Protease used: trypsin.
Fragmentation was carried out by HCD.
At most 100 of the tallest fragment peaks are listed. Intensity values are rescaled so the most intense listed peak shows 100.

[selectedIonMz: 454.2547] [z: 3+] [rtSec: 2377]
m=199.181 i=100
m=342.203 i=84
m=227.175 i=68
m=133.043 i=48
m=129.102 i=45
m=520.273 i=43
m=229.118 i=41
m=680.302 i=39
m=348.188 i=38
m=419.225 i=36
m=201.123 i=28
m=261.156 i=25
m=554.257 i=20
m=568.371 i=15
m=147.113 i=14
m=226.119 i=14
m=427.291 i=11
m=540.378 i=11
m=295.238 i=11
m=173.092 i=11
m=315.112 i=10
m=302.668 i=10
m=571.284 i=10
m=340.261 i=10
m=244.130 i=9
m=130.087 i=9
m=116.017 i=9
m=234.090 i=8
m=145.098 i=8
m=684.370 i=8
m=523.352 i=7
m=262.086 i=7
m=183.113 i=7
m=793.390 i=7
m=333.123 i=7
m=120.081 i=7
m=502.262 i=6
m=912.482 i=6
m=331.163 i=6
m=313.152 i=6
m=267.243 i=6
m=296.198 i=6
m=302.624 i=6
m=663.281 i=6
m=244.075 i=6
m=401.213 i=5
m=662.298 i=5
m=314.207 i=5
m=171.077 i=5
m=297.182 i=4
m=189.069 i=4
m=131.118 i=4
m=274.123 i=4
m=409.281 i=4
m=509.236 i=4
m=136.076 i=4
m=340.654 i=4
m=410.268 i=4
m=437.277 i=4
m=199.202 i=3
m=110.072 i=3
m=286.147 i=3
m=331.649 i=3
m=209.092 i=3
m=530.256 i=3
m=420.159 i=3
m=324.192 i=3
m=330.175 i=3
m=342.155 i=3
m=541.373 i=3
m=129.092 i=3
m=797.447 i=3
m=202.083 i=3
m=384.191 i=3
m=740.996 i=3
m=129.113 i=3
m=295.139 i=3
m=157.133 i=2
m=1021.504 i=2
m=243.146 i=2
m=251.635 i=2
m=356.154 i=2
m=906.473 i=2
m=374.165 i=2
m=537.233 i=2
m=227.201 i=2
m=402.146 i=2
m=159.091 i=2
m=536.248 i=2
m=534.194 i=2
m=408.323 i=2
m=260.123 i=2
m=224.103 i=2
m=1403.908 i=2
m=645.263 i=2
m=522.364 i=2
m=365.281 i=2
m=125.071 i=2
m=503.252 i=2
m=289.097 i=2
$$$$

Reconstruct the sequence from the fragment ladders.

The precursor's neutral mass is 1359.742 Da, given m/z 454.2547 and charge 3+.

Stepping through the y ions from the C-terminus, beginning from water plus a proton (19.018):
y1 147.113: +128.095 = K
y2 261.156: +114.043 = N
y3 348.188: +87.032 = S
y4 419.225: +71.037 = A
y5 520.273: +101.048 = T
y6 680.302: +160.029 = C(+57.02)
y7 793.390: +113.088 = L/I
y8 906.473: +113.083 = L/I
y9 1021.504: +115.031 = D
Delta mass, final y ion to intact peptide (MH+): 339.25 = a gap, left open

Stepping through the b ions from the N-terminus, beginning from a proton (1.007):
b2 227.175: +226.168 = possibly L/I + L/I
b3 340.261: +113.086 = L/I
b5 568.371: +228.110 = maybe D + L/I, or E + V, or M + P; order not shown

Putting the steps together: [226.168 Da]LDLLC(cam)TASNK. This is not a full sequence. Read L as L or I.

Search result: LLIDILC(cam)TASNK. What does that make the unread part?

LL weighs 226.168, for the gap of 226.168.
Total: 1359.743 Da calculated, 1359.742 Da from the precursor.

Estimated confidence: 99%
Ion assignments:
199.181	a2+
342.203	int(LID)
227.175	b2+
133.043	imm(C(cam))
129.102	y1-H2O+
520.273	y5+
229.118	int(ID)
680.302	y6+
348.188	y3+
419.225	y4+
201.123	int(ID-CO)
261.156	y2+
568.371	b5+
147.113	y1+
540.378	a5+
173.092	int(TA)
315.112	int(C(cam)TA-H2O)
340.261	b3+
244.130	y2-NH3+
130.087	y1-NH3+
234.090	int(C(cam)T-CO)
145.098	int(TA-CO)
262.086	int(C(cam)T)
793.390	y7+
333.123	int(C(cam)TA)
502.262	y5-H2O+
331.163	y3-NH3+
663.281	y6-NH3+
244.075	int(C(cam)T-H2O)
401.213	y4-H2O+
662.298	y6-H2O+
274.123	int(LC(cam))
340.654	y6++
437.277	b4-H2O+
331.649	y6-H2O++
330.175	y3-H2O+
202.083	int(SN)
1021.504	y9+
243.146	y2-H2O+
251.635	y5-H2O++
906.473	y8+
374.165	int(TASN)
260.123	int(TAS)
503.252	y5-NH3+